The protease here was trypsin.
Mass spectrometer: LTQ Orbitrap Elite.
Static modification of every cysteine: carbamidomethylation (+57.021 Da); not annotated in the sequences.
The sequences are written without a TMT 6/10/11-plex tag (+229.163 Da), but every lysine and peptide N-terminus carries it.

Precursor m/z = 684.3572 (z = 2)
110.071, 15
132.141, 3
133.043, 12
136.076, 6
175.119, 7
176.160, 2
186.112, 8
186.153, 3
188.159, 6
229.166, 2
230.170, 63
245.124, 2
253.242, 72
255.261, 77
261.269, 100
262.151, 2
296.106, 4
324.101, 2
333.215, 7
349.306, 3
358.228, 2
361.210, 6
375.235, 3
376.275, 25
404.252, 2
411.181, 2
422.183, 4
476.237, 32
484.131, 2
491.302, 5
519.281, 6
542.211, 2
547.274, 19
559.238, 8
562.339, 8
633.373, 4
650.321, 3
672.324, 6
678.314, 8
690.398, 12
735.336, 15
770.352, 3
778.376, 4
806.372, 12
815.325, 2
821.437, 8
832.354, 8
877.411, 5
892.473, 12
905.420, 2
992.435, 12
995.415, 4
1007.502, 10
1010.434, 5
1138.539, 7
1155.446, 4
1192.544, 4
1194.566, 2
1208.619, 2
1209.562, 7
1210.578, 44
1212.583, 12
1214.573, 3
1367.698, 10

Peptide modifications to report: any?
No.

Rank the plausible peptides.
MDAMGAADK
Est. probability: 0.99
Alternatives: none

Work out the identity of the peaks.
376.275 y1 +K | 491.302 y2 +D | 562.339 y3 +A | 633.373 y4 +A | 690.398 y5 +G | 821.437 y6 +M | 892.473 y7 +A | 1007.502 y8 +D | 361.210 b1 +M | 476.237 b2 +D | 547.274 b3 +A | 678.314 b4 +M | 735.336 b5 +G | 806.372 b6 +A | 877.411 b7 +A | 992.435 b8 +D | 333.215 a1 | 519.281 a3 | 650.321 a4 | 778.376 a6 | 1367.698 prec | 230.170 whole tag

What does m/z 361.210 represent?
The ion observed at m/z 361.210 is b1. It represents the first residue (M), charge 1+.